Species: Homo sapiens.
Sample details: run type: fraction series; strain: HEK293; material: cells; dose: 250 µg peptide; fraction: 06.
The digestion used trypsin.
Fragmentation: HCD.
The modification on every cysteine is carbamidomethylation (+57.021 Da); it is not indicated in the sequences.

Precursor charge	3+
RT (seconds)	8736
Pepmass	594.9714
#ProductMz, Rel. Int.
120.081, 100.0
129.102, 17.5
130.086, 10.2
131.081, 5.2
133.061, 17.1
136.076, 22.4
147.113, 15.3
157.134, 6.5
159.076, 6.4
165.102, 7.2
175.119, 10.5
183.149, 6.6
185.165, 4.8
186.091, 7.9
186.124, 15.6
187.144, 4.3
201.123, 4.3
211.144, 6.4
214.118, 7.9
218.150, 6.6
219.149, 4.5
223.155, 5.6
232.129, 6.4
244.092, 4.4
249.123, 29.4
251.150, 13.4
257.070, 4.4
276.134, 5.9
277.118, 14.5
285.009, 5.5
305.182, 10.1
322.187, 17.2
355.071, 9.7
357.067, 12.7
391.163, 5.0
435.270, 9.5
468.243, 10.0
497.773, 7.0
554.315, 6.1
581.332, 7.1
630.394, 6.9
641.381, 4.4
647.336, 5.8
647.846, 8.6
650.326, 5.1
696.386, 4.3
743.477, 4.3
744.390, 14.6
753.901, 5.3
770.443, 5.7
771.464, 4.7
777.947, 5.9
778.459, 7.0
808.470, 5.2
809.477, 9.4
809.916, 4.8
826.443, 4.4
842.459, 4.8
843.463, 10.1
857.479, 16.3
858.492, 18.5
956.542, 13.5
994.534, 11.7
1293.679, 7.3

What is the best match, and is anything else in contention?
FQ(deam)NVADLHLYLYSAK, probability 95%

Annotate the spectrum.
mz,ion
120.08,imm F
129.10,y1-H2O
130.09,y1-NH3
131.08,SA-CO internal
136.08,imm Y
147.11,y1
159.08,SA internal
186.12,NV-CO internal
201.12,y2-NH3
214.12,NV internal
218.15,y2
223.16,LH-CO internal
244.09,Q(deam)N internal
249.12,a2
251.15,LH internal
277.12,b2
305.18,y3
391.16,b3
468.24,y4
497.77,y8++
554.32,y9++
581.33,y5
647.34,y11++
744.39,y6
753.90,y13++
809.92,y14-NH3++
857.48,y7
994.53,y8
1293.68,y11

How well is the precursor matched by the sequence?
Calculation gives m/z 594.9736, hence an error of -3.6 ppm.

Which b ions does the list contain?
b2 and b3.